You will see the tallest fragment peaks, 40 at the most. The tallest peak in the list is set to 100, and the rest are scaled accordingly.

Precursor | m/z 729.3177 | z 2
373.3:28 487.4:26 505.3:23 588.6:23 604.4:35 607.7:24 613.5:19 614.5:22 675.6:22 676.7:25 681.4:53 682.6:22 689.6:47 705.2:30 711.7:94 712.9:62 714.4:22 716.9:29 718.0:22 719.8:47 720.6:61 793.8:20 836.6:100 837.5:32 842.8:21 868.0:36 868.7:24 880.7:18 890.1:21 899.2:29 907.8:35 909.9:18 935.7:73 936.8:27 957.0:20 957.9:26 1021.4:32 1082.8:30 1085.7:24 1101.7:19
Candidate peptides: {"EDMFVM[+15.9949]TTNPEK": "99%"}
Mods: oxidation on M6; Elemental formula: C61H96N14O23S2; Precursor mass error: -0.4 ppm; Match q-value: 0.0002; Precursor neutral mass: 1456.621 Da
Ion assignments:
y3 373.3
y4 487.4
b4-18 505.3
y5 588.6
b5-18 604.4
y10^2 607.7
y6 689.6
prec-18^2 720.6
y7 836.6
y7 M+1 837.5
y8 935.7
y8 M+1 936.8
y9 1082.8
b9 1085.7

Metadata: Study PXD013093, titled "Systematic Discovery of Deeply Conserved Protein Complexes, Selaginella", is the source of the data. The sample under study is from Selaginella moellendorffii. Co-fractionation mass spectrometry of a native protein extract from the spike moss Selaginella moellendorffii to discover conserved protein complexes. One extract from green tissue was separated by size exclusion chromatography and by a triple-column ion exchange series, and each fraction was analysed by LC-MS/MS. Sample details: run type: fraction series; material: green tissue; extract: native protein extract, size exclusion chromatography; fraction: SEC fraction 20. Digestion: trypsin. Measured on Orbitrap Fusion Lumos. Low-resolution MS/MS; allow 0.5 m/z on fragment masses.